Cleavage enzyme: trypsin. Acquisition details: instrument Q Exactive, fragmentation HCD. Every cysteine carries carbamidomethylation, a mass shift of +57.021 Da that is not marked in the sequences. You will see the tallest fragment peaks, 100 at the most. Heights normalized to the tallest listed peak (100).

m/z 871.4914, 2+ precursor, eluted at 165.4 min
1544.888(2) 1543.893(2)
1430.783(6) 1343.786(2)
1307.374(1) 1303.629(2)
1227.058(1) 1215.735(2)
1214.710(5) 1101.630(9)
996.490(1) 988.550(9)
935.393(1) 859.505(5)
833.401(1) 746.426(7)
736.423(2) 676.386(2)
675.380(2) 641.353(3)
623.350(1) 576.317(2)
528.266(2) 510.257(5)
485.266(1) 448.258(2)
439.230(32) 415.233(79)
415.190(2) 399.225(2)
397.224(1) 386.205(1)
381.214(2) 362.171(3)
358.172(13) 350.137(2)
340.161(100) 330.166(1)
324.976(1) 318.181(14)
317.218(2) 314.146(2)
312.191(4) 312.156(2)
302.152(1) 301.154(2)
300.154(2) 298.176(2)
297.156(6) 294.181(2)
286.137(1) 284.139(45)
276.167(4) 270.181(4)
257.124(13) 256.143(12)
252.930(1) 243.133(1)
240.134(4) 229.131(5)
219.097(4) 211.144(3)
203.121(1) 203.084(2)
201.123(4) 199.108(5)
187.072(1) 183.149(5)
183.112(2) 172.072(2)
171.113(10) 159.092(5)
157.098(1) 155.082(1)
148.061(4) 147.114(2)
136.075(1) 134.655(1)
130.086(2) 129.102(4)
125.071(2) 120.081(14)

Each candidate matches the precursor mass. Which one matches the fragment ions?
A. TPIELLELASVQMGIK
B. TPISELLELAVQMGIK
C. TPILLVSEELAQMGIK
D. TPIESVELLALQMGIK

(B)
Matched fragment ions of the b and y series: 9 for A, 18 for B, 8 for C and 10 for D.

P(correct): 0.99
Explained peaks: 129.102 [y1-H2O]; 130.086 [y1-NH3]; 147.114 [y1]; 171.113 [a2]; 199.108 [b2]; 294.181 [b3-H2O]; 312.191 [b3]; 317.218 [y3]; 381.214 [b4-H2O]; 399.225 [b4]; 448.258 [y4]; 510.257 [b5-H2O]; 528.266 [b5]; 576.317 [y5]; 623.350 [b6-H2O]; 641.353 [b6]; 675.380 [y6]; 736.423 [b7-H2O]; 746.426 [y7]; 859.505 [y8]; 988.550 [y9]; 1101.630 [y10]; 1214.710 [y11]; 1343.786 [y12]; 1430.783 [y13]; 1543.893 [y14]; 1544.888 [y14 isotope]